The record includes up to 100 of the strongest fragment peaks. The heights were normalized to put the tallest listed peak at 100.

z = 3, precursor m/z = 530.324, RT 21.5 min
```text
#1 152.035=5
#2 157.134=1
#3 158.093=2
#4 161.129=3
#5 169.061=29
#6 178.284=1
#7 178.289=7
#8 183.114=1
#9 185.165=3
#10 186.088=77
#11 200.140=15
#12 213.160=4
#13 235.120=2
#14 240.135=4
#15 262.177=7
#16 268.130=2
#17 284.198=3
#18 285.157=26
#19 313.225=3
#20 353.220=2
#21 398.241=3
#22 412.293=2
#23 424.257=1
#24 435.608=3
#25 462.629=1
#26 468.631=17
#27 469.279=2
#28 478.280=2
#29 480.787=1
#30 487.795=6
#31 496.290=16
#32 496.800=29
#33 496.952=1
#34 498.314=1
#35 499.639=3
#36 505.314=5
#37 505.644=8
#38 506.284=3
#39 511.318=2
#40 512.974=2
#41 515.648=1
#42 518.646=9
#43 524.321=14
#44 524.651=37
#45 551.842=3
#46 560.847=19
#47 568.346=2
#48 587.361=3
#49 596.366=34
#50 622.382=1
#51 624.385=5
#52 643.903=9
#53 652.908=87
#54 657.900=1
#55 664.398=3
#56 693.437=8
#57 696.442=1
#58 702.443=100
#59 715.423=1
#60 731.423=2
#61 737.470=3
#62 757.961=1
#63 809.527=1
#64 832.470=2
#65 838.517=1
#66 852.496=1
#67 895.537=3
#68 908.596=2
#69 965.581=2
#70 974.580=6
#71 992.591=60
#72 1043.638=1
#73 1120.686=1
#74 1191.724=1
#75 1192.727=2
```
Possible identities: no confident match

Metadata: Origin (species): Escherichia coli. Conditions of this sample: fraction: peptide SEC fraction 10. Proteins were cut into peptides with trypsin. The peptide ions were fragmented by HCD; the mass spectrometer was Orbitrap Fusion Lumos.